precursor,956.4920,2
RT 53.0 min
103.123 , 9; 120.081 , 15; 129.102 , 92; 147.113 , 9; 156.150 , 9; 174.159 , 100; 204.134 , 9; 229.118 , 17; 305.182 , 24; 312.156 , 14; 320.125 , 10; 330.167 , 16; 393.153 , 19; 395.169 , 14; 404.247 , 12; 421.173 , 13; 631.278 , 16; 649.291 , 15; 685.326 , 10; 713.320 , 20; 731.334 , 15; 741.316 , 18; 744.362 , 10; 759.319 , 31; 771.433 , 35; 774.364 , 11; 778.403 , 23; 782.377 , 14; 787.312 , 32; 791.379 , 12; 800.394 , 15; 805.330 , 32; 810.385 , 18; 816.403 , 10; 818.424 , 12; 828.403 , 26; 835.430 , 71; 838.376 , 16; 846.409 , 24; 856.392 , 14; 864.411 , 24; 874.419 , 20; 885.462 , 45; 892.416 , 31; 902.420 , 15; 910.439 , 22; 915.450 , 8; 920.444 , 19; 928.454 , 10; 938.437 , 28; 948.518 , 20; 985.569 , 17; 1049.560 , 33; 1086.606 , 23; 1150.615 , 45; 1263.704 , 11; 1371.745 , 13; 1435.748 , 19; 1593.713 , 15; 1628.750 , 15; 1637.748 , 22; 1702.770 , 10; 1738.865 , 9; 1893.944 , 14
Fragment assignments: 129.102 is y1-H2O+ | 835.430 is y9+ | 1150.615 is y12+ | 771.433 is y9-CH4SO+ | 1049.560 is y11+ | 305.182 is y3+ | 778.403 is y8+ | 948.518 is y10+ | 1435.748 is y15+ | 229.118 is b2+ | 985.569 is y11-CH4SO+ | 330.167 is b3+ | 631.278 is b6-H2O+ | 649.291 is b6+ | 120.081 is immonium F | 312.156 is b3-H2O+ | 1371.745 is y15-CH4SO+ | 421.173 is internal-DTFG | 404.247 is y4+ | 1263.704 is y13+ | 320.125 is internal-FGD | 744.362 is b7-H2O+ | 147.113 is y1+ | 204.134 is y2+
Matches:
1) IDTFGDLTTIGGAM[+15.9949]VVTGK - 99%
Mods: oxidation on M14
Molecular formula: C83H138N20O29S
Matched intensity: 41%
Bonds covered: 13 of 18
Order not shown by the fragments: I1-D2, G5-D6, G12-V15

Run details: Proteolytic enzyme: trypsin.